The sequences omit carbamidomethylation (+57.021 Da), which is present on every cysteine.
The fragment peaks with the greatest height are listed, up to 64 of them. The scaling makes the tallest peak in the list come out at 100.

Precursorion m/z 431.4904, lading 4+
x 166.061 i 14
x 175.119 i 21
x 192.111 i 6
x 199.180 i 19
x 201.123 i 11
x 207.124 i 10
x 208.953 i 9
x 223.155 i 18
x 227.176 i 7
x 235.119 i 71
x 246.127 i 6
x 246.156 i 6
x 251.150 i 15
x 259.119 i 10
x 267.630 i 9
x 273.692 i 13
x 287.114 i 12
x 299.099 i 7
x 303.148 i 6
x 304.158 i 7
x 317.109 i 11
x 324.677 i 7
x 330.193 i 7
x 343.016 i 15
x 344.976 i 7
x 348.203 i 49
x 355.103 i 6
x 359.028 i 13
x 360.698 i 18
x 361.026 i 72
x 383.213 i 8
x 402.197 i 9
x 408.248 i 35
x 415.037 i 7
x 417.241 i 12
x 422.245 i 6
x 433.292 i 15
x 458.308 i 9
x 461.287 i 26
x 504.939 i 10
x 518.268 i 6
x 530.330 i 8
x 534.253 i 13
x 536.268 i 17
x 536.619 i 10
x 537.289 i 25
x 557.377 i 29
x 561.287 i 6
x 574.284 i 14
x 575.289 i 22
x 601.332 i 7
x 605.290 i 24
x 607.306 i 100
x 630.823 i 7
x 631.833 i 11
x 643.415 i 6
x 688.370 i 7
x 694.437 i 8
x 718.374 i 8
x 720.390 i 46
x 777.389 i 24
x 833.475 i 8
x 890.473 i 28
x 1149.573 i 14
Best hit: LPHIIGGSDLIAH(ox)HAR [probable, 90%]
Formula: C76H123N25O21 | Calculated monoisotopic mass: 1721.9325 Da | Mass error: -0.0 ppm | Intensity explained: 58% | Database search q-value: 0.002 | Precursor neutral mass: 1721.932 Da | Residues the ladder does not order: S8-D9
Fragment ions:
- y5+, 607.306
- int(PH), 235.119
- b3+, 348.203
- y6+, 720.390
- b9+, 890.473
- b4+, 461.287
- y15+++, 537.289
- y11++, 575.289
- y1+, 175.119
- int(II-CO), 199.180
- int(HI-CO), 223.155
- y6++, 360.698
- y4+, 536.268
- a4+, 433.292
- int(HI), 251.150
- y11+, 1149.573
- y7++, 417.241
- int(GGSD), 317.109
- y12++, 631.833
- int(PH-CO), 207.124
- y14+++, 504.939
- y7+, 833.475
- y3+, 383.213
- b3-H2O+, 330.193
- y5++, 304.158
- int(II), 227.176
- y13++, 688.370
- y9++, 518.268
- y3++, 192.111
- y2+, 246.156

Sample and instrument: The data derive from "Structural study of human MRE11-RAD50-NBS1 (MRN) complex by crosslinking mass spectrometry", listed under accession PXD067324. Origin (species): Homo sapiens. Experimental condition: material: purified recombinant MRN complex with ATM and DNA; strain: Expi293F (expression host); treatment: BS3 crosslinking with 80 bp dsDNA, ATP and ATM; extract: in-gel trypsin digest. Digestion protease: trypsin. Spectrometer: Orbitrap Exploris 480. Peaks come from MaxQuant's processed lists, in which most multiply charged fragments are given as 1+.